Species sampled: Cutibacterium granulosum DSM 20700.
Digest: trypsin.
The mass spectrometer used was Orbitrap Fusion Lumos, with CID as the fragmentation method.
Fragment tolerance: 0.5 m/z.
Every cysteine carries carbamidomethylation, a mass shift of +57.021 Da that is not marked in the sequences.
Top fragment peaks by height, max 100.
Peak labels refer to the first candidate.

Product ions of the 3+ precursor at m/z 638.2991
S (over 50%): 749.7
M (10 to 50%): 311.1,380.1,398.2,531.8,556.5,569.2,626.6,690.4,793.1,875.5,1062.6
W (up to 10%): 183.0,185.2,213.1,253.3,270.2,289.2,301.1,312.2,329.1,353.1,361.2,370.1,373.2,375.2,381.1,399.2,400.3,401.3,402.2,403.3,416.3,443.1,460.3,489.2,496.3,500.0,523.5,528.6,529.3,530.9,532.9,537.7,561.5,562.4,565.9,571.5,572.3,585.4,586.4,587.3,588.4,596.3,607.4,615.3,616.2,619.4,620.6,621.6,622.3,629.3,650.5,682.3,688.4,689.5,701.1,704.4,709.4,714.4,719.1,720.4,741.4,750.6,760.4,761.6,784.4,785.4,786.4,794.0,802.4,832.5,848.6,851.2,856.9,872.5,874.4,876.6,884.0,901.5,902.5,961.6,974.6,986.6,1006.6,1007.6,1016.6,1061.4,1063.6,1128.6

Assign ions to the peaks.
301.1 a3; 311.1 b3-H2O; 329.1 b3; 398.2 b4-H2O; 416.3 b4; 556.5 y10++; 569.2 y4; 682.3 y5; 749.7 y14++; 793.1 y15++; 802.4 b8

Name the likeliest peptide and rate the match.
EAQSPTGMPGGFAIPHCR
How sure: very strong, 99%

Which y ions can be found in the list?
y4, y5, y10, y14 and y15.